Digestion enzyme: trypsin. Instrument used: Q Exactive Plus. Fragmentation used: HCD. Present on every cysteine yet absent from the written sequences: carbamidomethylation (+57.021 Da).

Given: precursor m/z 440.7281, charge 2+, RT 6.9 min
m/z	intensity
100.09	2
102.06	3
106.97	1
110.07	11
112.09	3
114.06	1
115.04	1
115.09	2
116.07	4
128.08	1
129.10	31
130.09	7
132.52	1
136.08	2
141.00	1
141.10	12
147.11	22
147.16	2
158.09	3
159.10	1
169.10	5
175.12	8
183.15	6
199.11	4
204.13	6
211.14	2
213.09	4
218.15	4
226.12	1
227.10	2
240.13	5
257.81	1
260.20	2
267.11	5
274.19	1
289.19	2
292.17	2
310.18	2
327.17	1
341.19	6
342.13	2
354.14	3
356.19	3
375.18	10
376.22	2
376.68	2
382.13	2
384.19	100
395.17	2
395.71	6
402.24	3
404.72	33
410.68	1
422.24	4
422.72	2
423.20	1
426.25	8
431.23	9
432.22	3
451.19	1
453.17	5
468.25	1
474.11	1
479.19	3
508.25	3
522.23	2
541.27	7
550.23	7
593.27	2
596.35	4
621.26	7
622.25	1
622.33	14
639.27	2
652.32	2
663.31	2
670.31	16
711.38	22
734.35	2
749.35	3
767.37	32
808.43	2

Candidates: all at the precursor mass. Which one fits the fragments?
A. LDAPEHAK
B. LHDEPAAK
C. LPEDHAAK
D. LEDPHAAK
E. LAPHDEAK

Choice C (LPEDHAAK). Per candidate, the matched b and y ions number 6 for A, 7 for B, 11 for C, 8 for D and 6 for E.

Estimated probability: 99%
Peak identities:
ion	m/z
y7^2	384.19
y7	767.37
y1-H2O	129.10
y1	147.11
y6	670.31
immonium H	110.07
y7-H2O^2	375.18
y4	426.25
int(PEDHAA)	621.26
y1-NH3	130.09
y5	541.27
int(PEDHA)	550.23
a2	183.15
int(EDHA)	453.17
int(PE-CO)	199.11
y2	218.15
y7-H2O	749.35
int(PEDH)	479.19
immonium E	102.06
precursor-NH3^2	432.22
int(PE)	227.10
y3	289.19
int(PED)	342.13
b6	663.31
int(DHAA)	395.17
b2	211.14
b7	734.35